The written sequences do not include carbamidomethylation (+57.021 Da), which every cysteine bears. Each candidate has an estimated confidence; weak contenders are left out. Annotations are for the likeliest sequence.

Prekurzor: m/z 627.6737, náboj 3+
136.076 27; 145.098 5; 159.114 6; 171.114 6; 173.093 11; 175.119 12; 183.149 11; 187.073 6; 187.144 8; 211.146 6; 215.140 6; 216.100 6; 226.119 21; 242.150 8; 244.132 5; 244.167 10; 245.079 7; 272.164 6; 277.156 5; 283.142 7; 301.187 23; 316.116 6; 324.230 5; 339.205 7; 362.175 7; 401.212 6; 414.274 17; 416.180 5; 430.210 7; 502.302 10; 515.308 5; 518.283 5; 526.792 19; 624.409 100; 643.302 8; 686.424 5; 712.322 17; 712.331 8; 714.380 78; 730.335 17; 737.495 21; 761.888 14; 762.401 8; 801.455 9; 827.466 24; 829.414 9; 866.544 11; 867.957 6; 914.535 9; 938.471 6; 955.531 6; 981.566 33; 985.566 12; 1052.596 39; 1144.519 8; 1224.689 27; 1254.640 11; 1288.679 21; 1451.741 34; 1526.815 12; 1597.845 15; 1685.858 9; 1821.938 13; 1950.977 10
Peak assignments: [(244.167, "y2"), (301.187, "y3"), (414.274, "y4"), (624.409, "y6"), (737.495, "y7"), (866.544, "y8"), (981.566, "y9"), (1052.596, "y10"), (416.180, "b4"), (643.302, "b6"), (730.335, "b7"), (829.414, "b8"), (1144.519, "b11"), (867.957, "b17^2+"), (518.283, "y10-17^2+"), (283.142, "b3-18"), (712.322, "b7-18"), (316.116, "int. ADE"), (324.230, "int. LPI")]
Sequence: GDKDVQSVADELPIIGPK
Estimated probability: 90%
PTMs: none; Chemical formula: C82H137N21O29; Monoisotopic mass: 1879.9891 Da; Precursor error: +5.4 ppm; Order not shown by the fragments: G1-D4, V5-Q6, P13-I14

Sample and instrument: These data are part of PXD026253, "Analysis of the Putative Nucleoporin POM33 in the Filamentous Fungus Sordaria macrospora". Organism of origin: Sordaria macrospora. Sample conditions: material: mycelium; medium: biomalt maize medium (BMM), liquid; time: 3 days growth; extract: anti-TagRFP-T pulldown, in-gel tryptic digest. Cleaved with trypsin. Acquired on Q Exactive HF. Multiply charged fragments may be listed at their singly charged m/z, since the data were charge-deconvoluted.